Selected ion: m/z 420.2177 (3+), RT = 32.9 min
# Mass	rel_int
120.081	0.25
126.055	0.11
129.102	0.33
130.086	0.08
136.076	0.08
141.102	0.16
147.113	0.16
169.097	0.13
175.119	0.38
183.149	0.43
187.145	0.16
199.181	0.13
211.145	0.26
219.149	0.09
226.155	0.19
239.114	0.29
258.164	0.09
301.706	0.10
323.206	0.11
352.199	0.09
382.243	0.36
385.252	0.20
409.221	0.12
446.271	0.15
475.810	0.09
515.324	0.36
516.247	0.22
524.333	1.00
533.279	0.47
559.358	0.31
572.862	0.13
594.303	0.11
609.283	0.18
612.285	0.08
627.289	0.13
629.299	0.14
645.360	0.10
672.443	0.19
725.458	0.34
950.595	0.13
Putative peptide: THIGMSVQT[Dehydrated]FR
Reliability: 0.85
Molecular formula: C55H87N17O15S
Mass error: +1.9 ppm
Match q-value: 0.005
Fragment annotation:
y1	175.119
y4	533.279
b2	239.114
b3	352.199
b4	409.221
b6	627.289
b6-H2O	609.283
immonium F	120.081

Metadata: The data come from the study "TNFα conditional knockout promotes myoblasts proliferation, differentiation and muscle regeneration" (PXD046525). The sample was taken from Mus musculus. The sample: material: primary myoblasts; genotype: floxed control (Tnf flox); time: 2 days differentiation; extract: cytoplasmic protein fraction. Proteolytic enzyme: trypsin. Setup: Orbitrap Exploris 480, HCD.